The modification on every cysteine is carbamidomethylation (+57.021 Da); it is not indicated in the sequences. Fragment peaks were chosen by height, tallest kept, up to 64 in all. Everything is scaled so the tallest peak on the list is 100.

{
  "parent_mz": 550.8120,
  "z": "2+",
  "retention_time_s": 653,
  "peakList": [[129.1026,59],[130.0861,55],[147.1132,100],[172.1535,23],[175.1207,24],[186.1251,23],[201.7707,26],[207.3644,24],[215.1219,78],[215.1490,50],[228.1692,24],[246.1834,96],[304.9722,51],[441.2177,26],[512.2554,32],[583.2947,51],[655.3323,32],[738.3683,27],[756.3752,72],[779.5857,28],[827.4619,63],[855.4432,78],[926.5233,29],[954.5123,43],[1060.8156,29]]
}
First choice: RNQQQTVVK
Conf.: 0.99
Modifications: none
Formula: C45H81N17O15
Intensity explained: 54%
Bond coverage: 4 of 8
Protein: Translation initiation factor IF-3 (infC, P9WKJ9)
Position in protein: 78-86
Precursor neutral mass: 1099.609 Da
Order taken from the database: R1-Q5
Fragment ions: y1 = 147.1132, y2 = 246.1834, b7 = 855.4432, b6 = 756.3752, y1-H2O = 129.1026, y1-NH3 = 130.0861, b8 = 954.5123, b5 = 655.3323, a8 = 926.5233, b6-H2O = 738.3683, y2-H2O = 228.1692

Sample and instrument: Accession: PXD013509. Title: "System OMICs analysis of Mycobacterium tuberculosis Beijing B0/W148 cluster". Taxon: Mycobacterium tuberculosis. Sample details: material: cells; medium: Middlebrook 7H9 with OADC; extract: whole-cell lysate, in-gel trypsin digest. Protease used: trypsin. The data come from Q Exactive.